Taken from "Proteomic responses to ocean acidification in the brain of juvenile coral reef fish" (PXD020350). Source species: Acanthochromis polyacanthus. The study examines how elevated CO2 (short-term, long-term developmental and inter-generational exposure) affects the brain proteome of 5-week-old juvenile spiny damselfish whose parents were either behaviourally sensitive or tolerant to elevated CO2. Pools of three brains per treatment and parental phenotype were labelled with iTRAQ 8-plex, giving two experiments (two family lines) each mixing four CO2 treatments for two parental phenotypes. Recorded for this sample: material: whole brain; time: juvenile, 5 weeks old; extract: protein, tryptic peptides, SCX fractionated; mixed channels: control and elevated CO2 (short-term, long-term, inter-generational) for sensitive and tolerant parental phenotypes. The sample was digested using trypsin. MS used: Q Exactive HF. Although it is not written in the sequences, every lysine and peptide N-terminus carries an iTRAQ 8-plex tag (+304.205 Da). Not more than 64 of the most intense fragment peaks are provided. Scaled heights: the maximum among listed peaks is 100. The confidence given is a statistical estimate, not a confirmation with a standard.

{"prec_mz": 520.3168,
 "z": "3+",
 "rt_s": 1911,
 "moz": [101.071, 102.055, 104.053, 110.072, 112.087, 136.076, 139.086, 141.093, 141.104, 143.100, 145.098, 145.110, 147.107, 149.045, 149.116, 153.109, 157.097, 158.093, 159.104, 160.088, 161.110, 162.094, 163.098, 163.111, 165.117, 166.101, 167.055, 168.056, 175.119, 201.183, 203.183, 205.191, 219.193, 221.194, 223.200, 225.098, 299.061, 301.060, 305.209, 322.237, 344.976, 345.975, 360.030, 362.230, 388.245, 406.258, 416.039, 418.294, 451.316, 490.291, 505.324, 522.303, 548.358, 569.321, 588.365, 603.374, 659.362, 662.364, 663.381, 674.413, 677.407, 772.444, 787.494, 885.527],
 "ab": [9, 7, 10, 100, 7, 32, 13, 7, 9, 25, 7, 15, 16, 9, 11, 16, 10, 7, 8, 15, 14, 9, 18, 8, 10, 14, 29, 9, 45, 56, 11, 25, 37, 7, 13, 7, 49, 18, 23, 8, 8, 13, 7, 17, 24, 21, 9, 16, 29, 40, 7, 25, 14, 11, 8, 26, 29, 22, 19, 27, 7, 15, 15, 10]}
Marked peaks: {"y1 +R": 175.119, "y4 +SLF": 522.303, "y5 +H": 659.362, "y6 +L": 772.444, "y7 +L": 885.527, "b1 +G": 362.230, "b2 +Q": 490.291, "b3 +L": 603.374, "b4 +A": 674.413, "b5 +L": 787.494, "y1-NH3": 158.093, "imm Q": 101.071, "imm H": 110.072, "imm R-NH3": 112.087, "intact tag": 305.209}
Possible peptides:
1. GQLALLHSLFR | very high
Modifications: only the fixed ones
Molecular formula: C65[13C]7H119N20[15N]O17
Error: -0.8 ppm
Backbone bonds with an ion: 8 of 10
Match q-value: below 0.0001
Neutral mass: 1557.929 Da
Stretches of unproven order: S8-F10